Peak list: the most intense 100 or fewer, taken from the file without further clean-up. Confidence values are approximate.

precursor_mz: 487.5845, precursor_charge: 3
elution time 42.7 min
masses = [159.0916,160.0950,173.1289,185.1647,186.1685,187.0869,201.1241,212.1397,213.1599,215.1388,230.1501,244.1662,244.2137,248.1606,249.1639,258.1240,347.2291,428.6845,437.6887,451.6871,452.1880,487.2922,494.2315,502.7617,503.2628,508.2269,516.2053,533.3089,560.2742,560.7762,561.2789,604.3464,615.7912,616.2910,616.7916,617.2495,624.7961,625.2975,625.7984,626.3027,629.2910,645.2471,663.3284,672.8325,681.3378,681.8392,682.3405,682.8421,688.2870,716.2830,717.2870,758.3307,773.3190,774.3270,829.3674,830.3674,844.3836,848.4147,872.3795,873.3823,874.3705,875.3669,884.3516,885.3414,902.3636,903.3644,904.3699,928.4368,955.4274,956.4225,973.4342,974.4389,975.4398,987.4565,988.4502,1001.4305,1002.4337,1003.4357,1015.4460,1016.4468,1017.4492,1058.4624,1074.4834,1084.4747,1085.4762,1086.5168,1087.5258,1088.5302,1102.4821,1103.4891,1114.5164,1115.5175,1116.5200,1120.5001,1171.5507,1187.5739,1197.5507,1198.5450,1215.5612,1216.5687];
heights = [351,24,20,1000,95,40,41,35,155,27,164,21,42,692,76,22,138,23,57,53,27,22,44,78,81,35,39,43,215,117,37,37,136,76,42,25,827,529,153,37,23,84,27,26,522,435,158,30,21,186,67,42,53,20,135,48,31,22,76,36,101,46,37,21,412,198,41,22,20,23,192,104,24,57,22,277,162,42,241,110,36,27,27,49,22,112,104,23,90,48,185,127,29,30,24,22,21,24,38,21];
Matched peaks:
ion	m/z
imm. W	159.0916
imm. W M+1	160.0950
internal-VT-CO	173.1289
a2	185.1647
a2 M+1	186.1685
internal-VT	201.1241
b2	213.1599
y2-H2O	230.1501
y2	248.1606
y2 M+1	249.1639
internal-AW	258.1240
y3	347.2291
y8 2+	502.7617
y8 2+ M+1	503.2628
internal-EDRD	516.2053
y4	533.3089
y9 2+	560.2742
y9 2+ M+1	560.7762
y9 2+ M+2	561.2789
y5	604.3464
y10-H2O 2+	615.7912
y10-H2O 2+ M+1	616.2910
y10-H2O 2+ M+2	616.7916
y10 2+	624.7961
y10 2+ M+1	625.2975
y10 2+ M+2	625.7984
y10 2+ M+3	626.3027
y11 2+	681.3378
y11 2+ M+1	681.8392
y11 2+ M+2	682.3405
y11 2+ M+3	682.8421
y7	848.4147
b8	928.4368
a9	1086.5168
a9 M+1	1087.5258
a9 M+2	1088.5302
b9	1114.5164
b9 M+1	1115.5175
b9 M+2	1116.5200
Shortlist:
1. VIEDRDEAWVTK | very high
Molecular formula: C64H101N17O22
Calculated mass: 1459.7307 Da
Precursor mass error: +0.7 ppm
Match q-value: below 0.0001
From protein: Actin-related protein 2 (EHI_111050, C4M5I6)
Taxon: Entamoeba histolytica
Measured neutral mass: 1459.732 Da

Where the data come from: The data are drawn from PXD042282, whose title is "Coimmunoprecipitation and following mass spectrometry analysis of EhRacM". Derived from Entamoeba histolytica HM-1:IMSS. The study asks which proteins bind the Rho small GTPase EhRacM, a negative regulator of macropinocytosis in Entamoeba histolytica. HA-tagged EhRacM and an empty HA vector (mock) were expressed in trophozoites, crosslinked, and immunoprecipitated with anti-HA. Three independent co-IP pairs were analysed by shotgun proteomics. Recorded for this sample: strain: HM-1:IMSS; material: trophozoites; genotype: empty vector (pEhEx-HA mock); treatment: DSP crosslinking; medium: BIS medium; extract: anti-HA co-immunoprecipitation eluate. The digesting enzyme was trypsin. The mass spectrometer used for acquisition was Orbitrap Fusion Lumos.